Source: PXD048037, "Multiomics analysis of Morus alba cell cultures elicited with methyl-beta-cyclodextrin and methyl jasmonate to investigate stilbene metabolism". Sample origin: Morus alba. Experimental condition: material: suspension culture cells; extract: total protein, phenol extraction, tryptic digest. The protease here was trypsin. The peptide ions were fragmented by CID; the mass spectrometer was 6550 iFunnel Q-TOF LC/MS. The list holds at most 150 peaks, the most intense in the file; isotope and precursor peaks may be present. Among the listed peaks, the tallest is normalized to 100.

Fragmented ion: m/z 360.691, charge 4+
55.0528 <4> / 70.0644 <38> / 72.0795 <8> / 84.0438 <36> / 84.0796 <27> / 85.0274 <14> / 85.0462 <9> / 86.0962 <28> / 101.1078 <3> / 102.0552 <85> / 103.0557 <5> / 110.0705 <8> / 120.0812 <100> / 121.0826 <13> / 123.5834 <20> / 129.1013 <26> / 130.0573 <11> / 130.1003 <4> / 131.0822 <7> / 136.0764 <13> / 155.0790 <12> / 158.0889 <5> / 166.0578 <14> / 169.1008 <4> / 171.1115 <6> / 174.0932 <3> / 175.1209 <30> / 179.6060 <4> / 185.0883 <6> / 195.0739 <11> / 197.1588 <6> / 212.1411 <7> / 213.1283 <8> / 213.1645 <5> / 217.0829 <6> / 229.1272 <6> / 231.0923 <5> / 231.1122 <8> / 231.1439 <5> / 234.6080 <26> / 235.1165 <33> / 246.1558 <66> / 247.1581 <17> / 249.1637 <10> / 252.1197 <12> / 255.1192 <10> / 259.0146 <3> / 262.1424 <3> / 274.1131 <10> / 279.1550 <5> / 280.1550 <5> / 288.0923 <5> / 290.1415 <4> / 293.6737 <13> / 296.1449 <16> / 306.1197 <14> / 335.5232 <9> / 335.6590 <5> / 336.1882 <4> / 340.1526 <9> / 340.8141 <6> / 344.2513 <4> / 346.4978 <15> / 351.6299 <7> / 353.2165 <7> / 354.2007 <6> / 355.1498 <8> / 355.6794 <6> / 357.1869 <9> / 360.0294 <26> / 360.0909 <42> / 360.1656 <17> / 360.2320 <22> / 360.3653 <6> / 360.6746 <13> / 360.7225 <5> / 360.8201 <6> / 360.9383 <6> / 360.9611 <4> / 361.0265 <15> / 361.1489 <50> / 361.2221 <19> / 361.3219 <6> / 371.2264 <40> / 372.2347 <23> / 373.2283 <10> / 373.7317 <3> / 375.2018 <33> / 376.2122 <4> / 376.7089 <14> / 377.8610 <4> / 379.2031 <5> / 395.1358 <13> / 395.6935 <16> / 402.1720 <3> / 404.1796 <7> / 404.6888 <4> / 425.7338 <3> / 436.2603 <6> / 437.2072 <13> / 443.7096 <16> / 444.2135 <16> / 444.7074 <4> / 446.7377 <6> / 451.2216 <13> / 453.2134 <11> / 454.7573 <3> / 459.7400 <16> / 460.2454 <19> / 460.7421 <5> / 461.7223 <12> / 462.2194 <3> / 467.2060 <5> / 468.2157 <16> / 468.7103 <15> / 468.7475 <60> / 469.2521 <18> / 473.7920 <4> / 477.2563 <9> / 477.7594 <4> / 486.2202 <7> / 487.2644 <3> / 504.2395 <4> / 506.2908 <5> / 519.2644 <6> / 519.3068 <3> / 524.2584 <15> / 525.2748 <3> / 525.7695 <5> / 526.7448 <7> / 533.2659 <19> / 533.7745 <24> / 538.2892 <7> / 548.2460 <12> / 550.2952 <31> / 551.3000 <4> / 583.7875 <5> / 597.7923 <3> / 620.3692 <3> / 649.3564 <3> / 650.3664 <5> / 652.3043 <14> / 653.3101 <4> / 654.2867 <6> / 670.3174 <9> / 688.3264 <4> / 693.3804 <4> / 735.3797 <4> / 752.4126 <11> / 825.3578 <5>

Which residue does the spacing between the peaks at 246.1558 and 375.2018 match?
Here the gap is 129.0460, a match for glutamate (E) with its residue mass of 129.0426.

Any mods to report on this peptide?
Nope.

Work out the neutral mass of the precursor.
1438.735 Da, calculated as (m/z − 1.00728) × 4.

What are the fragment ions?
- 175.1209: y1 +R
- 246.1558: y2 +A
- 123.5834: y2++
- 375.2018: y3 +E
- 504.2395: y4 +E
- 296.1449: y5++ +S
- 688.3264: y6 +P
- 461.7223: y8++ +PH
- 371.2264: b3 +KIE
- 752.4126: b6 +FPH
- 376.7089: b6++
- 468.7475: b8++ +PS
- 533.2659: b9++ +E
- 597.7923: b10++ +E
- 229.1272: y2-NH3
- 357.1869: y3-H2O
- 670.3174: y6-H2O
- 335.6590: y6-H2O++
- 404.6888: y7-NH3++
- 453.2134: y8-NH3++
- 526.7448: y9-NH3++
- 353.2165: b3-H2O
- 354.2007: b3-NH3
- 735.3797: b6-NH3
- 459.7400: b8-H2O++
- 460.2454: b8-NH3++
- 524.2584: b9-H2O++
- 101.1078: a1
- 217.0829: int. SE
- 548.2460: int. PHPSE
- 70.0644: imm P
- 84.0438: imm E-H2O
- 84.0796: imm K-NH3
- 86.0962: imm L/I
- 102.0552: imm E
- 110.0705: imm H
- 120.0812: imm F
- 121.0826: imm F iso1
- 247.1581: y2 iso1
- 462.2194: y8++ iso1
- 469.2521: b8++ iso1

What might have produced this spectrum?
KIEFPHPSEEAR
Match confidence: fairly confident

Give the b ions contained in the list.
b3, b6, b8, b9 and b10.

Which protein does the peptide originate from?
26S protease regulatory subunit 6A-A-like protein (L484_000857, W9RKL9, Morus notabilis), residues 93 to 104.

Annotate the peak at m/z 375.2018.
The ion observed at m/z 375.2018 is y3. It represents the last 3 residues (EAR), charge 1+.

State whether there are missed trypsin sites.
Yes, 1: after K1.